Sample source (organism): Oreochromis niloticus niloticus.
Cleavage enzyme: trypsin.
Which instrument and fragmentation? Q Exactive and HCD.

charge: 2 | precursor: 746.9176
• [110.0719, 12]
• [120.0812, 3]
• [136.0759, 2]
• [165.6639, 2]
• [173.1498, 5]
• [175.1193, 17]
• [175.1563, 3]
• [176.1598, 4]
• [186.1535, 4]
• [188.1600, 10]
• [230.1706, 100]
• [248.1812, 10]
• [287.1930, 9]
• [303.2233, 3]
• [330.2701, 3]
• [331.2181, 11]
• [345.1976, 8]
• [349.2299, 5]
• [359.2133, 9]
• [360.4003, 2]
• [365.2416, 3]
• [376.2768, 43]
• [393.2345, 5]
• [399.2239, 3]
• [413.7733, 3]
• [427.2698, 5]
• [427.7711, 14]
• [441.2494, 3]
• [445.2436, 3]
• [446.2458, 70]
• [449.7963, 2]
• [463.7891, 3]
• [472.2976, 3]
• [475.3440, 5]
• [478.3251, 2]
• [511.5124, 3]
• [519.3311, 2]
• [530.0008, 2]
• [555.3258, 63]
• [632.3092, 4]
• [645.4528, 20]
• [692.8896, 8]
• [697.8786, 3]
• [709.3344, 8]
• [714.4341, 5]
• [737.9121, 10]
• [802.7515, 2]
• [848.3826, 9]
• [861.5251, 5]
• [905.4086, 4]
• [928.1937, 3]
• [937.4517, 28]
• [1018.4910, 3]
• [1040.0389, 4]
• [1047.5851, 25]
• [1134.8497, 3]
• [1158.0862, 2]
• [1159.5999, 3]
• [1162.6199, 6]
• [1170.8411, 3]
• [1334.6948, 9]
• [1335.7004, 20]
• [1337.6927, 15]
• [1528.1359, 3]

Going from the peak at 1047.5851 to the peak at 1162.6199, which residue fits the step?
Subtraction gives 115.0348, which matches the residue mass of asparagine (N) with deamidation (115.0269).

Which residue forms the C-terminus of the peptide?
Lysine, i.e. K.

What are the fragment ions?
ion	m/z
y1 +K(+229.16)	376.2768
y2 +V	475.3440
y4 +GL	645.4528
y6 +TD	861.5251
y8 +AD	1047.5851
y9 +N(+0.98)	1162.6199
b1 +(+229.16)-T	331.2181
b2 +N(+0.98)	446.2458
b4 +AD	632.3092
b6 +TD	848.3826
b7 +G	905.4086
b8 +L	1018.4910
a1	303.2233
prec-H2O^2	737.9121
cleaved tag	230.1706

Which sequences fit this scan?
- (+229.16)-TN(+0.98)ADTDGLVK(+229.16): firm

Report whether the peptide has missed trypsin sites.
Zero missed sites.